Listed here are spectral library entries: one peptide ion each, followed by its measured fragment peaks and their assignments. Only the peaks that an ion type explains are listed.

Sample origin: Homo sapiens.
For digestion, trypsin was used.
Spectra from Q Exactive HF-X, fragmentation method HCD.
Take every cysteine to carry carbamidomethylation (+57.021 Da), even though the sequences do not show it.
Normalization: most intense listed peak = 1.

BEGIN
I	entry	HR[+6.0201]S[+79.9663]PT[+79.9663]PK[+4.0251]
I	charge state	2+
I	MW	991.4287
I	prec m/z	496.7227
#ProductMz	I(rel)	Annotation
230.181	0.430	y2-H2O
248.191	0.852	y2
282.180	0.027	b2-H2O
283.162	0.073	b2-NH3
300.188	0.237	b2
324.141	0.180	b5-H3PO4++
331.228	0.028	y3-H3PO4
369.210	0.232	b3-H3PO4
428.280	0.170	y4-H3PO4
447.734	1.000	precursor-H3PO4++
467.190	0.029	b3
487.717	0.046	precursor-H2O++
526.260	0.094	y4
595.280	0.074	y5-H3PO4
647.276	0.758	b5-H3PO4
727.245	0.050	b5-H2O
757.390	0.024	y6-H3PO4
END
Confidence in the match: 99%